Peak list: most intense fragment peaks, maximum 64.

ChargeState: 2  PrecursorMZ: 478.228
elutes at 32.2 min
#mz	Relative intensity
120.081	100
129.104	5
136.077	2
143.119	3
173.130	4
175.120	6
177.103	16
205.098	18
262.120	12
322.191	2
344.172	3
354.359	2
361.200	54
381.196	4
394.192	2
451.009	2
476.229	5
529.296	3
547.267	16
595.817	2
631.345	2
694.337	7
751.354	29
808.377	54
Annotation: y1+ +R at 175.12, y2+ +W at 361.20, y3+ +D at 476.23, y4+ +A at 547.27, y5+ +F at 694.34, y6+ +G at 751.35, y7+ +G at 808.38, b2+ +FG at 205.10, b3+ +G at 262.12, y2-NH3+ at 344.17, a2+ at 177.10, immonium F at 120.08
Shortlist:
1) FGGFADWR (prob. 99%)
Modifications: none; Chemical formula: C46H58N12O11; Matched intensity: 91%; Bond coverage: 7 of 7; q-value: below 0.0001; Protein: Serine/threonine protein kinase (C3Y92_02900, A0A4P6HGN6); Neutral mass: 954.441 Da; Residues the ladder does not order: none

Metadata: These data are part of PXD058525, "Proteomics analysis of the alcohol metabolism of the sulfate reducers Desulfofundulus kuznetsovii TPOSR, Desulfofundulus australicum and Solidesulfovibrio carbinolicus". Conditions of this sample: material: cells; genotype: wild type; treatment: electron donor: methanol; dose: 20 mM; medium: sulfate basal medium with cobalt and vitamin B12; time: mid-exponential phase. Proteins were subjected to digestion with trypsin. Fragmentation was carried out by HCD, with Orbitrap Exploris 480 as the instrument.